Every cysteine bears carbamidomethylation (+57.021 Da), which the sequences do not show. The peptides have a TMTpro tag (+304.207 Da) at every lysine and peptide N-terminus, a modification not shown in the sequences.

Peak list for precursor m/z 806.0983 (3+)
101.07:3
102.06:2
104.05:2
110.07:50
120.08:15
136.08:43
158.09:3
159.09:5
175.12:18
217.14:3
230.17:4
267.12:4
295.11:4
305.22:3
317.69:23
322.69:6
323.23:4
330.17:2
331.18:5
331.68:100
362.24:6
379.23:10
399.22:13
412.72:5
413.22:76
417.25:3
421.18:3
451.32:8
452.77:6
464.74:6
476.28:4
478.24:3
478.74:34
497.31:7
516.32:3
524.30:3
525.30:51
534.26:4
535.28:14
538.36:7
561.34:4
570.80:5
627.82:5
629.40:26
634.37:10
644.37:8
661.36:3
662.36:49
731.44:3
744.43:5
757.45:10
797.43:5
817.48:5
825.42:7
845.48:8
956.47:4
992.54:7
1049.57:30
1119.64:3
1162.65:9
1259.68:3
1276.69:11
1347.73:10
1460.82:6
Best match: GYHYMLANLGFTDIVLER
Confidence in the match: confident, 99%
Alternative assignments: none close
Theoretical neutral mass: 2415.2581 Da
Precursor mass error: +6.2 ppm
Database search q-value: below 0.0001
Source protein: Glutamate receptor 3 (Gria3, Q9Z2W9)
Position in protein: 236-253
Measured neutral mass: 2415.273 Da
Residues the ladder does not order: L16-E17
Assigned peaks: E immonium = 102.06, M immonium = 104.05, H immonium = 110.07, F immonium = 120.08, Y immonium = 136.08, y1-NH3 = 158.09, y1 = 175.12, int. YM-CO = 267.12, int. YM = 295.11, tag ion = 305.22, int. TDI = 330.17, b3++ = 331.68, b1 = 362.24, b4++ = 413.22, y3 = 417.25, b5++ = 478.74, a2 = 497.31, y4 = 516.32, b2 = 525.30, b6++ = 535.28, b7++ = 570.80, b8++ = 627.82, y5 = 629.40, a3 = 634.37, b3 = 662.36, y6 = 744.43, a4 = 797.43, b4 = 825.42, y7 = 845.48, b5 = 956.47, y8 = 992.54, y9 = 1049.57, y10 = 1162.65, y11 = 1276.69, y12 = 1347.73, y13 = 1460.82

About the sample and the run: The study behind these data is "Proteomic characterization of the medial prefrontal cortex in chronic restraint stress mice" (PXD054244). This sample is of Mus musculus origin. Conditions of this sample: material: medial prefrontal cortex. Proteolysis was carried out with trypsin. Instrument used: Orbitrap Fusion Lumos.